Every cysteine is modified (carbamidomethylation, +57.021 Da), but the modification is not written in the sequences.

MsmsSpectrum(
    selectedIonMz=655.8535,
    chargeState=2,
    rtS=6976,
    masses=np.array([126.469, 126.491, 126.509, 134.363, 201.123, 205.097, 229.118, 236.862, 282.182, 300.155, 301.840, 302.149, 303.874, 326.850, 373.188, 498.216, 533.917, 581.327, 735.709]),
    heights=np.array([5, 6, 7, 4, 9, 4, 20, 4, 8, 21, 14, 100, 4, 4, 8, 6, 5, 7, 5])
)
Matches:
- DLALSEVPLAPW - 85%
PTMs: none
Molecular formula: C62H95N13O18
Error: +0.5 ppm
Matched intensity: 71%
Bond coverage: 5 of 11
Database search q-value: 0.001
Source protein: Pre-mRNA-splicing factor (SMACR_02141, A0A8S8ZTB4)
Protein positions: 671-682
Taxon: Sordaria macrospora
Precursor neutral mass: 1309.692 Da
Peptide ends: one end was not made by the enzyme
Peaks accounted for:
201.123,a2
205.097,y1
229.118,b2
282.182,internal-PLA
300.155,b3
302.149,y2
373.188,y3

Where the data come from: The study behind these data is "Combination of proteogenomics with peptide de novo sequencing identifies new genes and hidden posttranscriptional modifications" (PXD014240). The biological material was derived from Sordaria macrospora. Conditions of this sample: strain: R19027 (wild type); genotype: wild type; genome: PRJNA391581; material: mycelium; time: 7 days; medium: BMM liquid medium; method: trypsin digestion, pH 8. Digestion protease: trypsin.